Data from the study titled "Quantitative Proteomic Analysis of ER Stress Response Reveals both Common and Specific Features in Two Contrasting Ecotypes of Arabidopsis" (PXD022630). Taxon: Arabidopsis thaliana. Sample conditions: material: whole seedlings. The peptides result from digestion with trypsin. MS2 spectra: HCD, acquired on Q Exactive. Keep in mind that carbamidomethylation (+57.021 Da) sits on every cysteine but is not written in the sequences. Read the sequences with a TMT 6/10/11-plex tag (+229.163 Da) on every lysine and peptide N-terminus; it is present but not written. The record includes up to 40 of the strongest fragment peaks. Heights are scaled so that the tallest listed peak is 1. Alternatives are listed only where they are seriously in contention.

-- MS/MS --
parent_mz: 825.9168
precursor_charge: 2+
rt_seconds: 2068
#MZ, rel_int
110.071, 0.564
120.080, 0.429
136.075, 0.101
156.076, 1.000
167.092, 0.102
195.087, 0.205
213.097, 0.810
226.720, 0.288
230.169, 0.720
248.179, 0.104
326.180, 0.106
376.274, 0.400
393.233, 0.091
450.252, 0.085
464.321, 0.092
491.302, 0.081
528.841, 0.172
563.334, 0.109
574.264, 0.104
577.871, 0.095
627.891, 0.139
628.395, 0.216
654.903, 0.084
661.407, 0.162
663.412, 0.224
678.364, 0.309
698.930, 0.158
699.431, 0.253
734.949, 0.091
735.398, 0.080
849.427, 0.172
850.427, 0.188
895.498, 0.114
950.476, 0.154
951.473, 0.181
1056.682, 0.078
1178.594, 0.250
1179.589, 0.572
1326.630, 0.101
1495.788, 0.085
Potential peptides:
  YGLDGNTIDFIGH - secure
Mods: only the fixed ones
Formula: C72[13C]4H112N17[15N]O23
Theoretical neutral mass: 1649.8252 Da
Cleavages seen: 10 of 12
Protein: Guanosine nucleotide diphosphate dissociation inhibitor 2 (GDI2, O24653)
Position in protein: 174-186
Protein's organism: Arabidopsis thaliana
Precursor neutral mass: 1649.819 Da
Termini: one end was not made by the enzyme
Residues the ladder does not order: G5-N6, I8-D9
What each peak is:
110.071 immonium H
120.080 immonium F
136.075 immonium Y
156.076 y1
195.087 y2-H2O
213.097 y2
230.169 whole tag
326.180 y3
393.233 b1
450.252 b2
563.334 b3
678.364 b4
849.427 b6
850.427 b6+i
950.476 b7
951.473 b7+i
1178.594 b9